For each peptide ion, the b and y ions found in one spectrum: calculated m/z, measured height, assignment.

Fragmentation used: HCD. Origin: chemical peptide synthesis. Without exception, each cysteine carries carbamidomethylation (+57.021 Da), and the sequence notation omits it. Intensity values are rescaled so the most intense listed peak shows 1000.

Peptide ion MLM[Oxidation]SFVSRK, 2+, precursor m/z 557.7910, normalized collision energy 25
```
147.113/120 "y1"
245.132/420 "b2"
303.214/40 "y2"
390.246/240 "y3"
392.167/300 "b3"
435.729/1000 "y7^2"
479.199/70 "b4"
484.738/90 "b8^2"
489.314/370 "y4"
492.271/590 "y8^2"
626.268/60 "b5"
636.383/260 "y5"
723.415/860 "y6"
725.336/50 "b6"
870.450/690 "y7"
968.469/90 "b8"
983.534/80 "y8"
```

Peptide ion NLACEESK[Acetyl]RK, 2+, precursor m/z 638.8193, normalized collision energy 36
```
147.113/40 "y1"
228.134/670 "b2"
299.171/270 "b3"
303.214/60 "y2"
409.722/20 "y6^2"
459.202/20 "b4"
473.319/50 "y3"
489.737/290 "y7^2"
525.256/390 "y8^2"
560.352/260 "y4"
581.798/140 "y9^2"
689.394/300 "y5"
818.437/400 "y6"
978.467/770 "y7"
1049.504/1000 "y8"
1162.589/10 "y9"
```

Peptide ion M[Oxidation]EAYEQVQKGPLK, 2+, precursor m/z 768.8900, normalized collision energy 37
```
147.113/190 "y1"
260.197/60 "y2"
277.085/910 "b2"
348.122/1000 "b3"
357.250/210 "y3"
414.271/770 "y4"
449.279/20 "y8^2"
511.186/70 "b4"
513.801/20 "y9^2"
542.366/460 "y5"
595.332/60 "y10^2"
630.851/70 "y11^2"
640.228/50 "b5"
670.425/210 "y6"
695.372/10 "y12^2"
768.287/20 "b6"
769.493/260 "y7"
867.355/20 "b7"
897.552/180 "y8"
1026.594/280 "y9"
1189.658/230 "y10"
1260.695/150 "y11"
1389.737/20 "y12"
```

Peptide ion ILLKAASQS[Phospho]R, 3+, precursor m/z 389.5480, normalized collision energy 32
```
175.119/620 "y1"
227.175/880 "b2"
342.117/60 "y2"
414.192/140 "y7^2"
470.734/40 "y8^2"
539.392/50 "b5"
557.208/210 "y4"
628.245/340 "y5"
699.282/1000 "y6"
827.377/240 "y7"
```

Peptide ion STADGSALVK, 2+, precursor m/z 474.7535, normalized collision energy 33
```
147.113/210 "y1"
189.087/410 "b2"
246.181/200 "y2"
359.265/110 "y3"
375.151/20 "b4"
430.302/70 "y4"
517.334/40 "y5"
574.356/410 "y6"
689.383/670 "y7"
760.420/1000 "y8"
861.468/30 "y9"
```

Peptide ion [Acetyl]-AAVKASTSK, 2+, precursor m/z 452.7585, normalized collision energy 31
```
147.113/320 "y1"
185.092/410 "b2"
234.145/190 "y2"
284.160/230 "b3"
311.182/180 "y6^2"
335.193/70 "y3"
360.716/230 "y7^2"
396.235/430 "y8^2"
412.255/20 "b4"
422.225/180 "y4"
483.293/80 "b5"
493.262/670 "y5"
570.325/60 "b6"
621.357/1000 "y6"
720.425/250 "y7"
791.462/200 "y8"
```